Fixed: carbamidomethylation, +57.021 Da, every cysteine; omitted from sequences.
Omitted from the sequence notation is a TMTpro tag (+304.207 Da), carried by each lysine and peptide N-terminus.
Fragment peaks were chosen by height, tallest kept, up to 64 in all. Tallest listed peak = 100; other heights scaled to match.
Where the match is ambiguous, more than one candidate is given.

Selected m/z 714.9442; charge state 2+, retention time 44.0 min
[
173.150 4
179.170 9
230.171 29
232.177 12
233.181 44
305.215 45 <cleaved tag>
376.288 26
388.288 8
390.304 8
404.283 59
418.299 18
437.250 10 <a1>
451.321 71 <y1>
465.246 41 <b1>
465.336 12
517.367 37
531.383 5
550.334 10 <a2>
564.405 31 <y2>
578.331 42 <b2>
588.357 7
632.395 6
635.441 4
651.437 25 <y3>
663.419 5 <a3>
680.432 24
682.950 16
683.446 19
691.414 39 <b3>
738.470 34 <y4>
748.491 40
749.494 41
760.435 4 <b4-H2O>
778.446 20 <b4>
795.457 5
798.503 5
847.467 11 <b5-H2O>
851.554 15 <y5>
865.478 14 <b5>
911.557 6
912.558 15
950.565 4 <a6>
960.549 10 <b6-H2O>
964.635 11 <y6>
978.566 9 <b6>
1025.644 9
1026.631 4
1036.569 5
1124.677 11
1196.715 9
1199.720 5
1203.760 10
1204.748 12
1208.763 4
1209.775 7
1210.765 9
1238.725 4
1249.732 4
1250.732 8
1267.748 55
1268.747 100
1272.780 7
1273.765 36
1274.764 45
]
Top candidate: CLLSSLK
Certainty: 0.99
Calculated mass: 1427.8667 Da
Bond coverage: 6 of 6
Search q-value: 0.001
Taxon: Homo sapiens
Neutral mass: 1427.874 Da
Residues the ladder does not order: none

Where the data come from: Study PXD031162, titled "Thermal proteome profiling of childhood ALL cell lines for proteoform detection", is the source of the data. Derived from Homo sapiens. The sample: material: cells; health: childhood B cell precursor acute lymphoblastic leukemia; extract: soluble protein after heat treatment; fraction: 56. Proteins were digested with trypsin. Acquisition: HCD on Q Exactive HF.